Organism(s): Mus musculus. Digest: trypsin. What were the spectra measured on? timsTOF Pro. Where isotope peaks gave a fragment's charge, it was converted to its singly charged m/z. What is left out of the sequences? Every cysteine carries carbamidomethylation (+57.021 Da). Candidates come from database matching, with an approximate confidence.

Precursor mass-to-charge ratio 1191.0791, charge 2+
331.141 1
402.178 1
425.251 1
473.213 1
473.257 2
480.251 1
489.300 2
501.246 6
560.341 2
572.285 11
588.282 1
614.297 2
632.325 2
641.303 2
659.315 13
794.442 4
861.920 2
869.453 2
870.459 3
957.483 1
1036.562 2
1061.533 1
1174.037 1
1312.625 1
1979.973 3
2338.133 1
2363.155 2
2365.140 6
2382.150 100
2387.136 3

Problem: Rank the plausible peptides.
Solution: AGMAAVASPISNCDLESFAQTLK
Probability correct: 99%

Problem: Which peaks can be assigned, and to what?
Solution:
y4	489.300
y5	560.341
y7	794.442
y9	1036.562
y15++	861.920
y18	1979.973
y20++	1061.533
b4	331.141
b5	402.178
b6	501.246
b7	572.285
b8	659.315
b10	869.453
b8-H2O	641.303

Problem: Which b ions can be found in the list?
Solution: b4, b5, b6, b7, b8 and b10.

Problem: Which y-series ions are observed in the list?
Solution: y4, y5, y7, y9, y15, y18 and y20.

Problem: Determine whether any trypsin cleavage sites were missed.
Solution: Missed cleavages: none.